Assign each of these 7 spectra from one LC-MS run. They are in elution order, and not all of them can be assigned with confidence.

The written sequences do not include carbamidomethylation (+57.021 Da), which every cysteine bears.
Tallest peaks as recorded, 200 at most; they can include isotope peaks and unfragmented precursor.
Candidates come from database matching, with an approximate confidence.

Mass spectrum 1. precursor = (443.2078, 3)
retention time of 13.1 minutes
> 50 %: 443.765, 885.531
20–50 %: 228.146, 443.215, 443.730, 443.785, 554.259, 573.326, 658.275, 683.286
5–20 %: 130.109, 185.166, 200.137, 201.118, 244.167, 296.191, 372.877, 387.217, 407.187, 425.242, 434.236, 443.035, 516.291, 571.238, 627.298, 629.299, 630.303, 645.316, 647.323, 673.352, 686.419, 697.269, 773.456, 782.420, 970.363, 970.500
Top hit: unknown

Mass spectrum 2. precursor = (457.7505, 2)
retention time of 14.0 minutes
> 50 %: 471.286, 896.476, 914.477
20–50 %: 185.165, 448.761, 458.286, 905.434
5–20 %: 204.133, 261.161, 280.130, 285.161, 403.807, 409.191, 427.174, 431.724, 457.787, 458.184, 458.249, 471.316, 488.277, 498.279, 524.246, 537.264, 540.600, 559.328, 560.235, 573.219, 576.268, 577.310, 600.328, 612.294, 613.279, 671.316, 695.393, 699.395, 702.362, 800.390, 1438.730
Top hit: unassigned

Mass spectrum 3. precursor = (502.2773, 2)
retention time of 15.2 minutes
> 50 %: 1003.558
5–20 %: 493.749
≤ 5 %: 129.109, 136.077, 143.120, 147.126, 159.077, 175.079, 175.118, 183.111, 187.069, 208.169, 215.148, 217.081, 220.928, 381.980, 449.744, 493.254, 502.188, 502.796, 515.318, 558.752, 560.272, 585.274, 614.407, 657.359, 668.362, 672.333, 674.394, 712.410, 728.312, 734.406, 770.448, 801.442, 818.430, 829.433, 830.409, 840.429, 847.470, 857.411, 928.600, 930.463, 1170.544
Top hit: unidentified

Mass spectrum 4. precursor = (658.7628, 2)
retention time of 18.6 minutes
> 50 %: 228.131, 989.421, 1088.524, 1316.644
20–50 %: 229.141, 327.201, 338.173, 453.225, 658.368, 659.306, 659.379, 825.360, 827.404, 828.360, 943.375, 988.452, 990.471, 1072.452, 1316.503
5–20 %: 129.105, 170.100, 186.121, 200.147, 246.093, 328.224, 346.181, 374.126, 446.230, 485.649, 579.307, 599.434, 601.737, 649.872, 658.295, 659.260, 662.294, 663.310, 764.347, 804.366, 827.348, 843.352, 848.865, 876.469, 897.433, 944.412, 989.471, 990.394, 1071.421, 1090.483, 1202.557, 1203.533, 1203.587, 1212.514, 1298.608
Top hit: NMQDM[Oxidation]VEDYR
Est. probability: 60%
Runners-up: anything else (confidence 40%)
Peak assignments: 338.173 (y2); 828.360 (y6); 943.375 (y7); 1071.421 (y8); 601.737 (y9(2+)); 246.093 (b2); 663.310 (y5-18); 764.347 (y6-64)

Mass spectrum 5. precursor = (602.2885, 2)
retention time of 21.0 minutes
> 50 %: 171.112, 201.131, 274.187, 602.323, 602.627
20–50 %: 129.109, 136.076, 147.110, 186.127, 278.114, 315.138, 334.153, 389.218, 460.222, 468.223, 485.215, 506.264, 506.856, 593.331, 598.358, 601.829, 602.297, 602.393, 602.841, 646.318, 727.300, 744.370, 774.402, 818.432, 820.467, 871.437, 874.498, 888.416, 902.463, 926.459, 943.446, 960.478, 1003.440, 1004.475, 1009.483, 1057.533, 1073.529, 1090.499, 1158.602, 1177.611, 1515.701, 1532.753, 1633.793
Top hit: ISDNQWADVR
Est. probability: 75%
Runners-up: anything else (confidence 25%)
Peak assignments: 274.187 (y2); 389.218 (y3); 774.402 (y6); 888.416 (y7); 1003.440 (y8); 1090.499 (y9); 727.300 (b6-17); 602.297 (p(2+))

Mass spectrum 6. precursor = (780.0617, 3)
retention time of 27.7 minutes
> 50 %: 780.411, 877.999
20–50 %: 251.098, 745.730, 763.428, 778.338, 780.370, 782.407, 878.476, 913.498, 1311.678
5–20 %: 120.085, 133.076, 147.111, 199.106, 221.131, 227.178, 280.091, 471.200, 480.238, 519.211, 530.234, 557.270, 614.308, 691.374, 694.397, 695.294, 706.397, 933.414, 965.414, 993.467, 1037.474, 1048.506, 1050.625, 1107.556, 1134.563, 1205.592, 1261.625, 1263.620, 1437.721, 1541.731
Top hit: unassigned

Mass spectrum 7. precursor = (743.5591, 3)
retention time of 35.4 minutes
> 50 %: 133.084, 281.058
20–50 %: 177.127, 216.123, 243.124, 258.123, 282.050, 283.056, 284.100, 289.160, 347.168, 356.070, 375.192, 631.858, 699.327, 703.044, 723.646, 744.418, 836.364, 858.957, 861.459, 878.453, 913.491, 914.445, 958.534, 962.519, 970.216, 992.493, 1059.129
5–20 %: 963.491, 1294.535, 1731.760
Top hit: unassigned

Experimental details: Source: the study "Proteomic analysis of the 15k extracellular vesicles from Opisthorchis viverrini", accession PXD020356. Taxonomy: Opisthorchis viverrini. The sample: material: extracellular vesicles pelleting at 15,000 g (microvesicles); extract: EV cargo (luminal) proteins. Protease used: trypsin. The instrument was TripleTOF 6600.